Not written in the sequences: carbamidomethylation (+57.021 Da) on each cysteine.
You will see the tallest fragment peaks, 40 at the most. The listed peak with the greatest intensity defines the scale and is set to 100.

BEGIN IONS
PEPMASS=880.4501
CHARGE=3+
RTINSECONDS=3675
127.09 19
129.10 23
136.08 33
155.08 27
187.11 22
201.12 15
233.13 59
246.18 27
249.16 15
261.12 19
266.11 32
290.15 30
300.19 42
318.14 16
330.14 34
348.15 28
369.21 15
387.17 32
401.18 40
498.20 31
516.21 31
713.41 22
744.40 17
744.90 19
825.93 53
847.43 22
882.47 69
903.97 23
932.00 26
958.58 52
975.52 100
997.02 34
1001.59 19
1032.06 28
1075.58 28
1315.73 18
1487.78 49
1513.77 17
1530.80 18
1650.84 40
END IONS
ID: (+43.01)-EGPYSISVLYGDEEVPRSPFKVK
Probability: 0.90
Calculated mass: 2638.3279 Da
Mass error: +0.2 ppm
Bonds covered: 10 of 22
From protein: Filamin-A (FLNA, P21333)
Position in protein: 1516-1538
Fragment matches:
127.09	internal GP-CO
129.10	y1-H2O
136.08	imm Y
155.08	internal GP
187.11	internal SV
201.12	internal SI
233.13	internal PY-CO
246.18	y2
261.12	internal PY
300.19	internal ISV
318.14	internal GPY
330.14	internal PYS-H2O
348.15	internal PYS
713.41	internal PRSPFK
744.40	y13 2+
744.90	y13 2+ isotope
825.93	y14 2+
882.47	y15 2+
932.00	y16 2+
958.58	y8
975.52	y17 2+
1032.06	y18 2+
1075.58	y19 2+
1315.73	y11
1487.78	y13
1650.84	y14

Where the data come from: Sample species: Homo sapiens. enzyme=trypsin. Fragmentation: HCD.